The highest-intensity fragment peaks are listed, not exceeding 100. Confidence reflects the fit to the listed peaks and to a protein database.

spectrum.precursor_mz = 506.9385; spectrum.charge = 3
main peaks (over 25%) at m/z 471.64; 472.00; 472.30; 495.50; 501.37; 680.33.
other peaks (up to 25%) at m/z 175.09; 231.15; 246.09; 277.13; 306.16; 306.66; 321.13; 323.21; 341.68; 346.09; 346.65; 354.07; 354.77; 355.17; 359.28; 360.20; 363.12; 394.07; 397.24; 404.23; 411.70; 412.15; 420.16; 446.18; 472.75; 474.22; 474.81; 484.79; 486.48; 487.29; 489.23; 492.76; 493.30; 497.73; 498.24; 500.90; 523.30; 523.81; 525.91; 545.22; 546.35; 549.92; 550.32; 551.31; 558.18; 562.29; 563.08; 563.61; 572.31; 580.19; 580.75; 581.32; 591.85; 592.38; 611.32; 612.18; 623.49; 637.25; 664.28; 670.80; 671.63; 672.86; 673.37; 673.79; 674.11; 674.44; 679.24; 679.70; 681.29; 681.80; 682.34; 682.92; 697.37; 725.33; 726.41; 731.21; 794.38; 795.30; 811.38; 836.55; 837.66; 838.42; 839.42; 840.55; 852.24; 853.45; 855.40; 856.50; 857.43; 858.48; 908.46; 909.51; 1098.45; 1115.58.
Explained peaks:
m/z 175.09: y1
m/z 359.28: y3
m/z 474.22: y4
m/z 611.32: y5
m/z 306.16: y5(2+)
m/z 725.33: y6
m/z 363.12: y6(2+)
m/z 839.42: y7
m/z 420.16: y7(2+)
m/z 484.79: y8(2+)
m/z 1115.58: y9
m/z 558.18: y9(2+)
m/z 404.23: b1
m/z 551.31: b2
m/z 680.33: b3
m/z 794.38: b4
m/z 908.46: b5
m/z 580.75: b7(2+)
m/z 637.25: b8(2+)
m/z 672.86: b9(2+)
m/z 411.70: y7-NH3(2+) or y7-H2O(2+)
m/z 500.90: precursor-H2O(3+)
m/z 360.20: y3+i
m/z 612.18: y5+i
m/z 681.29: b3+i
m/z 726.41: y6+i
m/z 795.30: b4+i
m/z 840.55: y7+i
m/z 909.51: b5+i
Sequence: [TMTpro]-VFENNHDLAR [near certain, 99%]
PTMs: a TMTpro tag on the N-terminus | Chemical formula: C60[13C]7H104N18[15N]2O20 | Calculated mass: 1517.7911 Da | Precursor error: +1.7 ppm | Share of listed intensity explained: 31% | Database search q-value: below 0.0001 | Organism: Streptomyces formicae | Observed mass: 1517.794 Da

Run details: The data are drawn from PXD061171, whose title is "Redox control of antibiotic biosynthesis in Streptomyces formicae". The sample was obtained from Streptomyces formicae. The sample: material: whole-cell biomass; medium: SFM agar; time: 5 days growth. The digestion used trypsin. Peptides were fragmented with CID and the spectra were recorded on Orbitrap Eclipse. Fragments were measured at unit resolution, so match them within 0.5 m/z.